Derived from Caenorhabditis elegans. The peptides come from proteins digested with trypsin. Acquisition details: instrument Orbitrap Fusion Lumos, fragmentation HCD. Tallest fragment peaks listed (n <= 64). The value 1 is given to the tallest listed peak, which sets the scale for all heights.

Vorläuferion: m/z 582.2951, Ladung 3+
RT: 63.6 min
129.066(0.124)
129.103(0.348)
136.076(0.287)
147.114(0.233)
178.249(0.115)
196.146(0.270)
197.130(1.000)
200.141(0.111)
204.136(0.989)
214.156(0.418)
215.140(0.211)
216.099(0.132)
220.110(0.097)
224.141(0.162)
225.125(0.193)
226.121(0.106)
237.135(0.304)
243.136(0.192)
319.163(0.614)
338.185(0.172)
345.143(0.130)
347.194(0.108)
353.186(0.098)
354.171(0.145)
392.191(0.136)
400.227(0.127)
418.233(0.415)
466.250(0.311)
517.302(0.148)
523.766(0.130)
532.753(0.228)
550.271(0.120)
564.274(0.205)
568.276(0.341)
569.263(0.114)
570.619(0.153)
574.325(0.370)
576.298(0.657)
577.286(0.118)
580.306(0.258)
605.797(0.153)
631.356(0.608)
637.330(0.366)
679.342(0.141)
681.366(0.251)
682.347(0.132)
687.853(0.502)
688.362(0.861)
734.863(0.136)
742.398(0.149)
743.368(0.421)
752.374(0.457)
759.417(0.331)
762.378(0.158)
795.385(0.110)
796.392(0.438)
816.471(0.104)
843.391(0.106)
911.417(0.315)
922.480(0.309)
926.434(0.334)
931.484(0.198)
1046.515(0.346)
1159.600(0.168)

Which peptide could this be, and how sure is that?
QIETNLDDKNGVVDGK, 99%

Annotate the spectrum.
{"204.136": "y2", "688.362": "y7", "576.298": "precursor-H2O(3+)", "319.163": "y3", "687.853": "y13(2+)", "752.374": "y14(2+)", "796.392": "b7-H2O", "743.368": "y14-H2O(2+)", "214.156": "a2", "418.233": "y4", "574.325": "y6", "637.330": "y12(2+)", "129.103": "y1-H2O", "1046.515": "y10", "568.276": "b5-H2O", "911.417": "b8-H2O", "466.250": "y9(2+)", "580.306": "y11(2+)", "681.366": "b6-H2O", "147.114": "y1", "215.140": "internal IE-CO", "931.484": "y9", "225.125": "b2-NH3", "243.136": "internal IE", "1159.600": "y11", "224.141": "b2-H2O", "762.378": "b14-H2O(2+)", "605.797": "b11-H2O(2+)", "517.302": "y5", "354.171": "b3-NH3", "679.342": "y13-NH3(2+)", "216.099": "internal TN", "682.347": "b6-NH3", "523.766": "y10(2+)", "345.143": "internal ETN", "400.227": "y4-H2O", "577.286": "b10-H2O(2+)", "569.263": "b5-NH3", "816.471": "y8", "353.186": "b3-H2O"}